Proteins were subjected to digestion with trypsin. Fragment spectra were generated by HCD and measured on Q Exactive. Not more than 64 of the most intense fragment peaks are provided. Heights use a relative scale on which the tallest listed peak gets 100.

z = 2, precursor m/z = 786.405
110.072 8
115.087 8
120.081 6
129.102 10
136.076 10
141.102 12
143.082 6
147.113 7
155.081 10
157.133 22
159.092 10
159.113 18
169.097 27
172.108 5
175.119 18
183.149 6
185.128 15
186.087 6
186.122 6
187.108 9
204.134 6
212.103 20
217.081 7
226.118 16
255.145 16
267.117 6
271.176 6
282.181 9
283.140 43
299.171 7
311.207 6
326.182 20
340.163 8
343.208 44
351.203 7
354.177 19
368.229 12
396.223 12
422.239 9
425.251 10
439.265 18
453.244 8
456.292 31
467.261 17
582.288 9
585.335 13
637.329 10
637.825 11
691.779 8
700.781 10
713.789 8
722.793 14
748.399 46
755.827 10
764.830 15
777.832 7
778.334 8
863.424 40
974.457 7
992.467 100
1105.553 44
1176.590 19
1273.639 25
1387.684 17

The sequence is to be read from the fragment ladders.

Charge 2+ and m/z 786.405 put the neutral mass of the precursor at 1570.795 Da.

For the y series, read from the C-terminus and start from water plus a proton (19.018):
y1 175.119: +156.101 = R
y3 343.208: +168.089 = a gap that could be A + P
y4 456.292: +113.084 = L/I
y5 585.335: +129.043 = E
y6 748.399: +163.064 = Y
y7 863.424: +115.025 = D
y8 992.467: +129.043 = E
y9 1105.553: +113.086 = L/I
y10 1176.590: +71.037 = A
y11 1273.639: +97.049 = P
y(n) 1387.684: +114.045 = a mass that would fit N, or G + G
Difference between MH+ and the last y ion: 184.12 = a gap that could be A + L/I

b fragments, read from the N-terminus, starting with one proton (1.007):
b2 185.128: +184.121 = a gap that could be A + L/I
b(n) 299.171: +114.043 = a mass that would fit N, or G + G
b(n) 396.223: +97.052 = P
b(n) 467.261: +71.038 = A

The steps fix [184.121 Da][114.043 Da]PALEDYEL[168.089 Da]R, where a mass stands for residues that they leave open. Leu and Ile weigh the same, so both are written L.

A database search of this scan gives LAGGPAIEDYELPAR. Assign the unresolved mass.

184.121 Da is LA, whose residues add up to 184.121.
114.043 Da is GG, whose residues add up to 114.043.
168.089 Da is PA, whose residues add up to 168.090.
The whole peptide comes to 1570.799 Da, against 1570.795 measured.

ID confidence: firm
Labelled peaks: 175.119 y1+; 343.208 y3+; 456.292 y4+; 585.335 y5+; 748.399 y6+; 863.424 y7+; 992.467 y8+; 1105.553 y9+; 1176.590 y10+; 1273.639 y11+; 637.329 y11++; 1387.684 y13+; 185.128 b2+; 299.171 b4+; 396.223 b5+; 467.261 b6+; 326.182 y3-NH3+; 439.265 y4-NH3+; 974.457 y8-H2O+; 157.133 a2+; 271.176 a4+; 368.229 a5+; 141.102 PA-CO internal; 155.081 GP internal; 169.097 PA internal; 186.087 AGG internal; 212.103 GGP internal; 226.118 GPA internal; 282.181 PAI internal; 283.140 AGGP internal; 136.076 Imm-Y; 637.825 y11++ M+1